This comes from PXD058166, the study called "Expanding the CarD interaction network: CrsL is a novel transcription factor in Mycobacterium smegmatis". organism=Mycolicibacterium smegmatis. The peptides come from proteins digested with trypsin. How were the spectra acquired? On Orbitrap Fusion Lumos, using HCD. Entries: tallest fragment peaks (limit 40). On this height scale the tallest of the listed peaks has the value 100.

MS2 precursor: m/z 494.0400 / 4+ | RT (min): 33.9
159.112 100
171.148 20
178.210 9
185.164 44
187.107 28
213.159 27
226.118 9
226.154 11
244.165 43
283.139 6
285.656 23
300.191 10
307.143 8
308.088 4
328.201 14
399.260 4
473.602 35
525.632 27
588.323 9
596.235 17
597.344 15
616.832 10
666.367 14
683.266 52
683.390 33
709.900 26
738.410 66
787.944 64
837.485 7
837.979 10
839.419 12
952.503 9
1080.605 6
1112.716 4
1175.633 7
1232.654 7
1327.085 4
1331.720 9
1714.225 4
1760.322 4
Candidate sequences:
- SVIVVGPQLKLHQC(+57.02)GLPK (99%)
Chemical formula: C89H153N25O23S | Error: +0.9 ppm | Explained intensity: 69% | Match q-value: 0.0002 | Neutral mass: 1972.131 Da
Annotation: 244.17 -> y2, 839.42 -> y7, 952.50 -> y8, 1080.61 -> y9, 597.34 -> y10 2+, 709.90 -> y12 2+, 473.60 -> y12 3+, 738.41 -> y13 2+, 787.94 -> y14 2+, 525.63 -> y14 3+, 837.49 -> y15 2+, 187.11 -> b2, 300.19 -> b3, 399.26 -> b4, 226.15 -> y2-H2O, 159.11 -> a2, 185.16 -> internal VI-CO, 213.16 -> internal VI, 226.12 -> internal PQ, 283.14 -> internal GPQ, 837.98 -> y15 2+ iso1